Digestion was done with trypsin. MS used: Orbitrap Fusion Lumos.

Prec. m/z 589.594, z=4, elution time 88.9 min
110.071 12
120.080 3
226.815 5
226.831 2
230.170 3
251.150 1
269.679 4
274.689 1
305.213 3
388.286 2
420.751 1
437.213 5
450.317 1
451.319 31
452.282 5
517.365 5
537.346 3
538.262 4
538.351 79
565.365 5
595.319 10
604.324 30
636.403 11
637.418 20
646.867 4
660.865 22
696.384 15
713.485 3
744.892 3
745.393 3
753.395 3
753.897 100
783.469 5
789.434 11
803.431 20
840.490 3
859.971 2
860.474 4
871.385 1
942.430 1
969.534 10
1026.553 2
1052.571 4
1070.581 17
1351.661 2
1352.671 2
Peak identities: 451.32 [y1 +K[TMTpro]], 538.35 [y2 +S], 269.68 [y2^2], 637.42 [y3 +V], 860.47 [y13^2], 452.28 [b1 +[TMTpro]-F], 565.37 [b2 +L], 636.40 [b3 +A], 783.47 [b4 +F], 840.49 [b5 +G], 969.53 [b6 +E], 1070.58 [b7 +T], 604.32 [b8^2 +H], 660.87 [b9^2 +L], 696.38 [b10^2 +A], 753.90 [b11^2 +D], 803.43 [b12^2 +V], 859.97 [b13^2 +L], 1052.57 [b7-18], 595.32 [b8-18^2], 744.89 [b11-18^2], 251.15 [internal HL], 437.21 [internal HLAD], 110.07 [imm(H)], 120.08 [imm(F)], 305.21 [cleaved tag], 745.39 [b11-18^2 isotope]
Sequence: [TMTpro]-FLAFGETHLADVLVSK[TMTpro] (prob. 99%)
Modified residues: a TMTpro tag on the N-terminus and a TMTpro tag on K16; Explained intensity: 89%; Backbone bonds with an ion: 15 of 15; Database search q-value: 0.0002; Neutral mass: 2354.347 Da; Residues whose order the peaks leave open: none